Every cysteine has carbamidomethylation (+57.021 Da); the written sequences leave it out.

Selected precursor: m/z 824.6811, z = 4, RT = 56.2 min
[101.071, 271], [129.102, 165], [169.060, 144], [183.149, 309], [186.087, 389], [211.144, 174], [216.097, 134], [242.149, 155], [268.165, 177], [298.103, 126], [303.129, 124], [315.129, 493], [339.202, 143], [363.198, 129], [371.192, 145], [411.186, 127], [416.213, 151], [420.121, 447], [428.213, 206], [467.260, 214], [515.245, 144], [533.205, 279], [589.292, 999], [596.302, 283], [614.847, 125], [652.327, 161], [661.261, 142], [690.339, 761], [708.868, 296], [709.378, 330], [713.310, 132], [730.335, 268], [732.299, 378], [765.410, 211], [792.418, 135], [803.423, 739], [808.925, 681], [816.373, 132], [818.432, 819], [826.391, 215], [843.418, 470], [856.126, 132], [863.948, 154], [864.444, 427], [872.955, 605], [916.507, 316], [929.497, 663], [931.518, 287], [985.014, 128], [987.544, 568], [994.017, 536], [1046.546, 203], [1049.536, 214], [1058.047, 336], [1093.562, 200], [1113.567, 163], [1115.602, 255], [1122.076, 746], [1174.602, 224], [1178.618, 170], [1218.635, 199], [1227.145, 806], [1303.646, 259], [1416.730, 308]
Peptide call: ANELSSQLPLGAQELQSILEQDKLTPESTR (prob. 99%)
Mods: none
Chemical formula: C140H235N39O52
Calculated mass: 3294.6943 Da
Precursor mass error: +0.3 ppm
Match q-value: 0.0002
Protein's organism: Homo sapiens
Measured neutral mass: 3294.695 Da
Labelled peaks:
101.071 imm(Q)
169.060 b2-NH3
183.149 internal-LP-CO
186.087 b2
211.144 internal-LP
216.097 internal-SQ
242.149 internal-QL
268.165 internal-PLG
298.103 b3-NH3
303.129 internal-SSQ
315.129 b3
339.202 internal-QLP
363.198 y3
371.192 internal-QEL
411.186 b4-NH3
416.213 internal-LSSQ
428.213 b4
467.260 internal-PLGAQ
515.245 b5
589.292 y5
596.302 internal-PLGAQE
652.327 y11++
690.339 y6
708.868 y12++
713.310 b7-NH3
730.335 b7
765.410 y13++
803.423 y7
808.925 y14++
818.432 y22+++
826.391 b8-NH3
843.418 b8
856.126 y23+++
863.948 y15-H2O++
864.444 y15-NH3++
872.955 y15++
929.497 y16++
931.518 y8
985.014 y17-H2O++
994.017 y17++
1046.546 y9
1049.536 y18-NH3++
1058.047 y18++
1093.562 y19++
1113.567 y20-NH3++
1122.076 y20++
1174.602 y10
1178.618 y21++
1218.635 y22-NH3++
1227.145 y22++
1303.646 y11
1416.730 y12

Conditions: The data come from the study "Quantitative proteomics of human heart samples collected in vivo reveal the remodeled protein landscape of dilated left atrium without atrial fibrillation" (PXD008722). Derived from Homo sapiens. The sample: material: right atrium biopsy; clinical group: mitral valve regurgitation; fraction: 12. Protease used: trypsin. Precursors were fragmented using HCD; instrument: Q Exactive.